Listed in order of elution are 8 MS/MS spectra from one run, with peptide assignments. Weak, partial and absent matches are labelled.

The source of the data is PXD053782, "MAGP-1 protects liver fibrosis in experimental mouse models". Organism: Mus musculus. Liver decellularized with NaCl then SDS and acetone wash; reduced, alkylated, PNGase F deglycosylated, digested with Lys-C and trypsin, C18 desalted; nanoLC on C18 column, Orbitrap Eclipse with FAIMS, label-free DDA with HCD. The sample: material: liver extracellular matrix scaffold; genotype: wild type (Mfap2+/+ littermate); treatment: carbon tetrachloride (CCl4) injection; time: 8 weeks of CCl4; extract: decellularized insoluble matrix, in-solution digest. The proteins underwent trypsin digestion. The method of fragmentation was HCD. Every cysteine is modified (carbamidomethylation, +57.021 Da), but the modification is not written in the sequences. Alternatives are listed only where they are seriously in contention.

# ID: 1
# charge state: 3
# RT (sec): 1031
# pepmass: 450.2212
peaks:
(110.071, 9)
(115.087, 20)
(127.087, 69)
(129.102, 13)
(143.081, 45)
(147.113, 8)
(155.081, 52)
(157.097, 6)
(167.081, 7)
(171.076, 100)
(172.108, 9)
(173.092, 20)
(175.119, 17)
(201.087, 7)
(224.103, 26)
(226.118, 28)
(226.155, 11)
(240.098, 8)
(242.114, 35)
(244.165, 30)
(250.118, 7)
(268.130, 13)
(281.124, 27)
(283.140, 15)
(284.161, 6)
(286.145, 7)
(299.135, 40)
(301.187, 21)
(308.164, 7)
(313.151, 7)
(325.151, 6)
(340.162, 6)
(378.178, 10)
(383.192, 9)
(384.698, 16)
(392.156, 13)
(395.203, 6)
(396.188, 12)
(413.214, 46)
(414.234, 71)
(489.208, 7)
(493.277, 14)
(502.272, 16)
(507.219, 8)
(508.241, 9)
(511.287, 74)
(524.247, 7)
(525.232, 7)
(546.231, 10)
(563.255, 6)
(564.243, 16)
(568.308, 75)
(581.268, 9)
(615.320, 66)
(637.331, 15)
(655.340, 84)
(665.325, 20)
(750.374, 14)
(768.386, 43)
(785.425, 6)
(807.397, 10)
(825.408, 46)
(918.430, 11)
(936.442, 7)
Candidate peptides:
  GPSGPQGP(+15.99)SGPP(+15.99)GPK, probable
Mods: oxidation on P8 and oxidation on P12
Elemental formula: C57H89N17O21
Theoretical neutral mass: 1347.6419 Da
Peak labels:
a2+: 127.087
y1-H2O+: 129.102
internal GP(+15.99)-CO: 143.081
y1+: 147.113
b2+: 155.081
internal GP(+15.99): 171.076
internal P(+15.99)S-CO: 173.092
internal P(+15.99)S: 201.087
b3-H2O+: 224.103
internal PQ: 226.118
y2-H2O+: 226.155
b3+: 242.114
y2+: 244.165
internal GPP(+15.99): 268.130
b4-H2O+: 281.124
internal GPQ: 283.140
y3-NH3+: 284.161
b4+: 299.135
y3+: 301.187
internal GPP(+15.99)G: 325.151
internal GPQG: 340.162
b5-H2O+: 378.178
y8++: 384.698
b5+: 396.188
y4+: 414.234
b6-NH3+: 507.219
y5+: 511.287
b6+: 524.247
internal P(+15.99)SGPP(+15.99)G: 525.232
b7-H2O+: 563.255
b7-NH3+: 564.243
y6+: 568.308
b7+: 581.268
y7-H2O+: 637.331
y7+: 655.340
y8-H2O+: 750.374
y8+: 768.386
y9-H2O+: 807.397
y9+: 825.408
y10-NH3+: 936.442

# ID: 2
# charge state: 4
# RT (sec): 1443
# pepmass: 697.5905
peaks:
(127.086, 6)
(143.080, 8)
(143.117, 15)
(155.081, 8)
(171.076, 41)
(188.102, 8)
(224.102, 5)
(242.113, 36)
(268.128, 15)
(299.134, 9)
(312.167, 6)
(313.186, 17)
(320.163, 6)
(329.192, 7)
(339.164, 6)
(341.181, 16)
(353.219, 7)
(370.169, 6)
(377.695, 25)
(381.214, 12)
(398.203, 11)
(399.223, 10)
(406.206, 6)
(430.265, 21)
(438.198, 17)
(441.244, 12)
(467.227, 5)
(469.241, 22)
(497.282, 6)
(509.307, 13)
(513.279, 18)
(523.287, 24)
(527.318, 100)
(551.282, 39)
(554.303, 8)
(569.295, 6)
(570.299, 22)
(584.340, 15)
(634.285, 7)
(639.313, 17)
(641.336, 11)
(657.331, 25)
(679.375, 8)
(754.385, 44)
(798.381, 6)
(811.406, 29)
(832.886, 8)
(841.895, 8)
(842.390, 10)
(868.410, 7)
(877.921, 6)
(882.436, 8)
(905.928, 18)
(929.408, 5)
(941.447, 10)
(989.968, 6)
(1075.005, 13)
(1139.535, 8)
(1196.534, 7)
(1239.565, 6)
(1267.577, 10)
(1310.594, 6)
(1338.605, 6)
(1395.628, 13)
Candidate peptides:
  GIP(+15.99)GAVGAP(+15.99)GPAGASGDRGEAGAAGPSGP(+15.99)AGPR, outside chance
  GIP(+15.99)GAVGAP(+15.99)GPAGASGDRGEAGAAGP(+15.99)SGPAGPR, outside chance
These differ only in where the modification sits.
Peak labels (first sequence):
a2+: 143.117
internal P(+15.99)GA: 242.113
internal P(+15.99)GP: 268.128
internal GAP(+15.99)G: 299.134
y3-NH3+: 312.167
a4+: 313.186
y7-H2O++: 320.163
y3+: 329.192
internal AP(+15.99)GP: 339.164
b4+: 341.181
y8++: 377.695
internal P(+15.99)GAVG: 398.203
y9++: 406.206
internal P(+15.99)GPAGA: 467.227
internal P(+15.99)GAVGA: 469.241
y5+: 513.279
y6+: 570.299
y7+: 657.331
y8+: 754.385
y18++: 798.381
y9+: 811.406
y19-H2O++: 832.886
y19++: 841.895
y19++ isotope: 842.390
y20-H2O++: 868.410
y10+: 882.436
y21++: 905.928
y22++: 941.447
y23++: 989.968
y25++: 1075.005

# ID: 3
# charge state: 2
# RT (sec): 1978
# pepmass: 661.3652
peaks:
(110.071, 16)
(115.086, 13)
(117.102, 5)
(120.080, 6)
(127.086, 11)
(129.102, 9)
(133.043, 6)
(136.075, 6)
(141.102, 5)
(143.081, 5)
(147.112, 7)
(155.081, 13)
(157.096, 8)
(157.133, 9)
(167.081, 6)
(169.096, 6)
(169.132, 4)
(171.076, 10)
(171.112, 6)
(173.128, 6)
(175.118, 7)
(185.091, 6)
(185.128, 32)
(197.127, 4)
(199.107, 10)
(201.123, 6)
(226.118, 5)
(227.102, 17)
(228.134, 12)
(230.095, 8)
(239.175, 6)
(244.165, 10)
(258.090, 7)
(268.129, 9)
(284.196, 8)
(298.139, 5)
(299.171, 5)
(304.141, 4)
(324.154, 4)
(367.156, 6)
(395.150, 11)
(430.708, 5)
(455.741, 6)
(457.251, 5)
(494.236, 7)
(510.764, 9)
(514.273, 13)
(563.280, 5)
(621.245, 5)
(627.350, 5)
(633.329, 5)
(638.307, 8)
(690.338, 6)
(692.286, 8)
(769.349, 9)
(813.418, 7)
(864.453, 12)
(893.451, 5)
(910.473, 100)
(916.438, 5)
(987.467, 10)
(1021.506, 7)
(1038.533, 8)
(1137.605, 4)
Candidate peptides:
  IAVQPGT(+27.99)LGPQGR, probable
Mods: formylation on T7
Elemental formula: C57H96N18O18
Theoretical neutral mass: 1320.7150 Da
Peak labels:
a2+: 157.133
y1+: 175.118
b2+: 185.128
b3+: 284.196
internal AVQ: 299.171
y9++: 455.741
y4+: 457.251
y10-H2O++: 510.764
y5+: 514.273
y6+: 627.350
y8+: 813.418
y9-NH3+: 893.451
y9+: 910.473
y10-NH3+: 1021.506
y10+: 1038.533
y11+: 1137.605

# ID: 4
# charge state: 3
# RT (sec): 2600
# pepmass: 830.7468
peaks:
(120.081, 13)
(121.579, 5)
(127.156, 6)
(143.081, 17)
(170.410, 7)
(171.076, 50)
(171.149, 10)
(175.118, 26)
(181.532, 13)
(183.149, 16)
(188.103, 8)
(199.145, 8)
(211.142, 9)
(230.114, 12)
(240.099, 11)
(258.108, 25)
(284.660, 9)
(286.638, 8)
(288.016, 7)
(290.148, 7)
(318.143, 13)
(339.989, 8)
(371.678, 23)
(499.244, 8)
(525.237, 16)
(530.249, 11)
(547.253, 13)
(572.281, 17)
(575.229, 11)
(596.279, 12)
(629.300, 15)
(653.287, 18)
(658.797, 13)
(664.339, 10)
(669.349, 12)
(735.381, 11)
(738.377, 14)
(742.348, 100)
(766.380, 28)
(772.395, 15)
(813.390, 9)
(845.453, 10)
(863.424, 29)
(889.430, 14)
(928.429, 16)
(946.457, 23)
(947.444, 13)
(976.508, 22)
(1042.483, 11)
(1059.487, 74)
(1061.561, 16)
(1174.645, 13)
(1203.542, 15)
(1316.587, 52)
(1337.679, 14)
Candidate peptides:
  VVP(+15.99)LP(+15.99)GPP(+15.99)GAAGLP(+15.99)GSP(+15.99)GFP(+15.99)GPQGDR, outside chance
  VVPLP(+15.99)GP(+15.99)P(+15.99)GAAGLP(+15.99)GSP(+15.99)GFP(+15.99)GPQGDR, outside chance
These differ only in where the modification sits.
Peak labels (first sequence):
immonium F: 120.081
internal AA: 143.081
internal P(+15.99)G: 171.076
a2+: 171.149
y1+: 175.118
b2+: 199.145
internal P(+15.99)GS-H2O: 240.099
internal P(+15.99)GS: 258.108
y5++: 286.638
y2+: 290.148
internal P(+15.99)GF: 318.143
y7++: 371.678
y10++: 530.249
y5+: 572.281
y6+: 629.300
y13++: 658.797
y7+: 742.348
y9-H2O+: 928.429
y10+: 1059.487
b12+: 1061.561
b13+: 1174.645
y12+: 1203.542
y13+: 1316.587

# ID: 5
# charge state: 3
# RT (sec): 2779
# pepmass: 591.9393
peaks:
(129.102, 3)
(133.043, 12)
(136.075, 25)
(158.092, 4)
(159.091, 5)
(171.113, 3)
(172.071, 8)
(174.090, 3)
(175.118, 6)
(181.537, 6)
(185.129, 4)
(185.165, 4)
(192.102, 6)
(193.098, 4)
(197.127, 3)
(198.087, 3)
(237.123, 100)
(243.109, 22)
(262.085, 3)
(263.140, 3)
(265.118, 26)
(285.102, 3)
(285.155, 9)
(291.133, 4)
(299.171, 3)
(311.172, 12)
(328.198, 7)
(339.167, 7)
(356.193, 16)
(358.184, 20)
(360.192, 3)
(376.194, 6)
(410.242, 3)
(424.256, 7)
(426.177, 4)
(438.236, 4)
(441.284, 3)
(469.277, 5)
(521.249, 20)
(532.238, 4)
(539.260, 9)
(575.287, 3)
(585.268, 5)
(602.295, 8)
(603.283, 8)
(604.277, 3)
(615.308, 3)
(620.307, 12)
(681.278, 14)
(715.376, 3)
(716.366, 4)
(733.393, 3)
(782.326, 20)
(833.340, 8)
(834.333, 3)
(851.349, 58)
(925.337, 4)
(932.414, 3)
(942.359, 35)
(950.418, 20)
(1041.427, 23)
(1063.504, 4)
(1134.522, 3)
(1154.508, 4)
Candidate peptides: unknown

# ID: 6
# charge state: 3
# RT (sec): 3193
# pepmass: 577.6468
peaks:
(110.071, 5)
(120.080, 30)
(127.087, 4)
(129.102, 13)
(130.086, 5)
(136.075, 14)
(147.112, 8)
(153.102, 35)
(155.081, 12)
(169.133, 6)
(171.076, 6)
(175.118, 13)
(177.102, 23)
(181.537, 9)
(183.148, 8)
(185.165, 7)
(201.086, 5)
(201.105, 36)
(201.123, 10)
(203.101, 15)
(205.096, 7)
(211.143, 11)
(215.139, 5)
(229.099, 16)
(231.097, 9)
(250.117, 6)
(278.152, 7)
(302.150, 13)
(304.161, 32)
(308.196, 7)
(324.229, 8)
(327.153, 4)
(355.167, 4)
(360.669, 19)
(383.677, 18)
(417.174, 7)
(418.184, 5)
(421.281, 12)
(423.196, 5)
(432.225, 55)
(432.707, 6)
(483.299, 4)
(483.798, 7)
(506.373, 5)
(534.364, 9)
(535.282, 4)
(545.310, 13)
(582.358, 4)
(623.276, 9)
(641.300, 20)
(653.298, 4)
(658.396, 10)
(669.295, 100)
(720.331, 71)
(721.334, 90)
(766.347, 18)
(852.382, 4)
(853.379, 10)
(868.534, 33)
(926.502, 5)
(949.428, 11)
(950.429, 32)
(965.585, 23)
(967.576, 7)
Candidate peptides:
  GDRGP(+15.99)P(+15.99)GPPPLILPGMK, favoured
Peak labels:
y1-H2O+: 129.102
y1-NH3+: 130.086
y1+: 147.112
b5++: 250.117
y2+: 278.152
internal PPL: 308.196
internal PLI: 324.229
b8++: 383.677
internal PPLI: 421.281
b9-H2O++: 423.196
y4+: 432.225
y9++: 483.299
internal PPLIL: 534.364
y5+: 545.310
a7+: 641.300
y6+: 658.396
b7+: 669.295
b8+: 766.347
y8+: 868.534
y9+: 965.585

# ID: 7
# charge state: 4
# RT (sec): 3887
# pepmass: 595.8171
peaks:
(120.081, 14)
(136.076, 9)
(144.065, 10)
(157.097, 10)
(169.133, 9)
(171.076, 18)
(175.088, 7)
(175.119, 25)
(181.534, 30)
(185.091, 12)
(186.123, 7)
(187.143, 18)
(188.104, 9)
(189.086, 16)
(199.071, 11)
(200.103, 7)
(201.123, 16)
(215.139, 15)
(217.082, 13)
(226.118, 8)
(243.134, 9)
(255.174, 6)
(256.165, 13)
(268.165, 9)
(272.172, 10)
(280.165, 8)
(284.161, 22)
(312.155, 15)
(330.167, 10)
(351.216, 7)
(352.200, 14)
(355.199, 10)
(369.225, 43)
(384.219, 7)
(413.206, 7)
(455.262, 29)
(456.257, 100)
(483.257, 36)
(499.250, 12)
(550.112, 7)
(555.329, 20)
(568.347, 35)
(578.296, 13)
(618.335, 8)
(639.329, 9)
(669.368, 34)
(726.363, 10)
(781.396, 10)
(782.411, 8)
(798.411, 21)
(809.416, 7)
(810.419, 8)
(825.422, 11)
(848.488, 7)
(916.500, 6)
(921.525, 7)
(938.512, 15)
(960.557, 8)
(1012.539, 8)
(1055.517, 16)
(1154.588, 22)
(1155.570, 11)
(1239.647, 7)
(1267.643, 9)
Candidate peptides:
  DTLTS(+27.99)RPAQGVITTLENVSPPR, favoured
  DTLT(+27.99)SRPAQGVITTLENVSPPR, outside chance
These differ only in where the modification sits.
Peak labels (first sequence):
internal GV: 157.097
y1+: 175.119
internal SP: 185.091
internal TL-CO: 187.143
a2+: 189.086
b2-H2O+: 199.071
internal AQ: 200.103
internal TL: 215.139
b2+: 217.082
internal LE: 243.134
y2+: 272.172
internal VSP: 284.161
b3-H2O+: 312.155
b3+: 330.167
y3-H2O+: 351.216
y3-NH3+: 352.200
y3+: 369.225
b4-H2O+: 413.206
y4+: 456.257
y5+: 555.329
y6+: 669.368
y7+: 798.411
y9+: 1012.539
b10+: 1055.517
b11+: 1154.588

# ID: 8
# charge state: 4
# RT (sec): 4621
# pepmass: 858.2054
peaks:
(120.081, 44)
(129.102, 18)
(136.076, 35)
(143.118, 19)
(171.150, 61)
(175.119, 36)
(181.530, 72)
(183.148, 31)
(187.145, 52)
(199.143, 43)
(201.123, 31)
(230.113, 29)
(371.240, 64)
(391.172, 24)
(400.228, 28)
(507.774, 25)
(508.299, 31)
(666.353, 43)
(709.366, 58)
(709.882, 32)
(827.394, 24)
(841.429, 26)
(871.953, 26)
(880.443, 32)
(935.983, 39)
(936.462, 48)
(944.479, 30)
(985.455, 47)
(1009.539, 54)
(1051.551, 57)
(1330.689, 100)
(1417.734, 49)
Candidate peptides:
  VVSGSGTQEASILVTIQQTLSPSHSQ(+0.98)SVVHPVR, probable
Mods: deamidation on Q26
Elemental formula: C147H245N43O51
Theoretical neutral mass: 3428.7900 Da
Peak labels:
a2+: 171.150
y1+: 175.119
b2+: 199.143
internal SI: 201.123
internal TQ: 230.113
y3+: 371.240
y4+: 508.299
y13++: 709.366
b9-H2O+: 827.394
y16-NH3++: 871.953
y16++: 880.443
y17-NH3++: 935.983
y17++: 944.479
b11-H2O+: 985.455
y9+: 1009.539
y19++: 1051.551
y12+: 1330.689
y13+: 1417.734